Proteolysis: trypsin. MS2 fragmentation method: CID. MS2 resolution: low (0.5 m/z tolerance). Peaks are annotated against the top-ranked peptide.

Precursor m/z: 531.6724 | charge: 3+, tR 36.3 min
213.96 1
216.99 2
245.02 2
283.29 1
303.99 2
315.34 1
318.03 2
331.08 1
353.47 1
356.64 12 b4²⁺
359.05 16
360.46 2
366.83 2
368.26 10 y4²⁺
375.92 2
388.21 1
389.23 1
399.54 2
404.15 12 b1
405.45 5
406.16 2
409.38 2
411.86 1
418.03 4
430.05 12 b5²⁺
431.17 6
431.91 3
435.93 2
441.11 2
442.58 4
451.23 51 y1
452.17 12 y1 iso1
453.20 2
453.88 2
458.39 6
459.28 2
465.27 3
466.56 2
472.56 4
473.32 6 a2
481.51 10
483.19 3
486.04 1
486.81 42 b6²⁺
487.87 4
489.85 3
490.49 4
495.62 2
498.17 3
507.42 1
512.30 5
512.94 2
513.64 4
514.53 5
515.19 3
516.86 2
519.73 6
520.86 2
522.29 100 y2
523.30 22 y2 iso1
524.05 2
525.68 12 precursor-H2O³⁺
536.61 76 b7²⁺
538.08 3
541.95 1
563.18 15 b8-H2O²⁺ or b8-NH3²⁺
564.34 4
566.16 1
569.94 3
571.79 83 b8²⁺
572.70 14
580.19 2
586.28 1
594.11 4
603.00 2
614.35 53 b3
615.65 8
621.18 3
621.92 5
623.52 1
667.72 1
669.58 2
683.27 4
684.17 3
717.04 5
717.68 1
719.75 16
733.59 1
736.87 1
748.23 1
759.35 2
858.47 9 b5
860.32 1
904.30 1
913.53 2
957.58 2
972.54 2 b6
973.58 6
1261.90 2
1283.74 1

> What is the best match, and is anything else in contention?
  [iTRAQ8plex]-VPLPFNVAK[iTRAQ8plex]: 0.99

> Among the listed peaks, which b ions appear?
b1, b3, b4, b5, b6, b7 and b8.

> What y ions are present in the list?
y1, y2 and y4.

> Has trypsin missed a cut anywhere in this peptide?
No missed cleavages.

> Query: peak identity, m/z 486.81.
m/z: 486.81 | Ion: b6²⁺ | Description: the first 6 residues (VPLPFN), charge 2+